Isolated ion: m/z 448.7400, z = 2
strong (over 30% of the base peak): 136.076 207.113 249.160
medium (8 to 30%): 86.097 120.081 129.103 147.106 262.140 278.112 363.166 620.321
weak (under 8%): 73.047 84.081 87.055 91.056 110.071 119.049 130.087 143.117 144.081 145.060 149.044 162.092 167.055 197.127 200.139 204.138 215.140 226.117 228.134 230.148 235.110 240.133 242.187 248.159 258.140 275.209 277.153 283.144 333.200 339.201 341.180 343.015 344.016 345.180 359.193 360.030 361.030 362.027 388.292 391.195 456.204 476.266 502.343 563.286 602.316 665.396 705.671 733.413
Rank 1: YLGSLTDK, probability 90%
Modified residues: none | Chemical formula: C40H65N9O14 | Error: +0.4 ppm | Explained intensity: 52% | Bonds covered: 4 of 7 | Taxon: Streptococcus pneumoniae
Explained peaks:
84.081	immonium K-NH3
86.097	immonium L/I
129.103	y1-H2O
130.087	y1-NH3
136.076	immonium Y
145.060	GS internal
249.160	a2
262.140	y2
277.153	b2
345.180	y3-H2O
359.193	GSLT internal
476.266	y4
602.316	y6-H2O
620.321	y6
733.413	y7

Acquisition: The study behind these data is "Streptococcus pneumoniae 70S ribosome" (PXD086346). Sample species: Streptococcus pneumoniae TIGR4. Sample details: strain: TIGR4; material: purified 70S ribosome; extract: in-gel trypsin digest, three gel slices. The peptides come from proteins digested with trypsin. Acquisition instrument: Q Exactive HF.